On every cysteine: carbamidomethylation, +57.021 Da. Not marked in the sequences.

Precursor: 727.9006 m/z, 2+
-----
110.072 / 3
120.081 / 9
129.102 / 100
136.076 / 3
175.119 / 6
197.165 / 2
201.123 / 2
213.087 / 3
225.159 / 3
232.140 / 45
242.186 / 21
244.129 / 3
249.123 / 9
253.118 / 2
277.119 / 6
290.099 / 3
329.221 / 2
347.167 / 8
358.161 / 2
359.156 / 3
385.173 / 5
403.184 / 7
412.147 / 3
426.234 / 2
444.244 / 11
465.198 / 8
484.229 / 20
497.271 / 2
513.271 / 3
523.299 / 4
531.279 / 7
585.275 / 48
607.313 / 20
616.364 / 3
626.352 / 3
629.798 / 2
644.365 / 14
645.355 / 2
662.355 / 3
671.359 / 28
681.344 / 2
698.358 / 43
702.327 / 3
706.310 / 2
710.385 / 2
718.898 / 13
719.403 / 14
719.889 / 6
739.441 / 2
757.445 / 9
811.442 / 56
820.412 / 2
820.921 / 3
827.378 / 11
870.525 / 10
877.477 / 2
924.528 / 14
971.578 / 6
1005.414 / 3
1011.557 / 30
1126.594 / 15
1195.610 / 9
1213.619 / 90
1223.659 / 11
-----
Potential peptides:
1. IKSDSILLTHDGR, 99%
Modifications: none
Molecular formula: C62H107N19O21
Theoretical neutral mass: 1453.7889 Da
Error: -1.5 ppm
From protein: Serine/threonine-protein kinase PAK 4 (PAK4, O96013)
Matched peaks: 110.07 = imm H, 175.12 = y1+, 201.12 = int(SI), 225.16 = b2-NH3+, 232.14 = y2+, 242.19 = b2+, 290.10 = int(SDS), 329.22 = b3+, 347.17 = y3+, 403.18 = int(SDSI), 426.23 = b4-H2O+, 444.24 = b4+, 484.23 = y4+, 513.27 = b5-H2O+, 531.28 = b5+, 585.28 = y5+, 607.31 = y11++, 616.36 = a6+, 626.35 = b6-H2O+, 644.37 = b6+, 662.36 = y12-H2O++, 671.36 = y12++, 698.36 = y6+, 718.90 = prec-H2O++, 719.40 = prec-H2O++ isotope, 739.44 = b7-H2O+, 757.45 = b7+, 811.44 = y7+, 870.53 = b8+, 924.53 = y8+, 971.58 = b9+, 1011.56 = y9+, 1126.59 = y10+, 1195.61 = y11-H2O+, 1213.62 = y11+, 1223.66 = b11+

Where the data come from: Biological source: Homo sapiens. These are HCD spectra.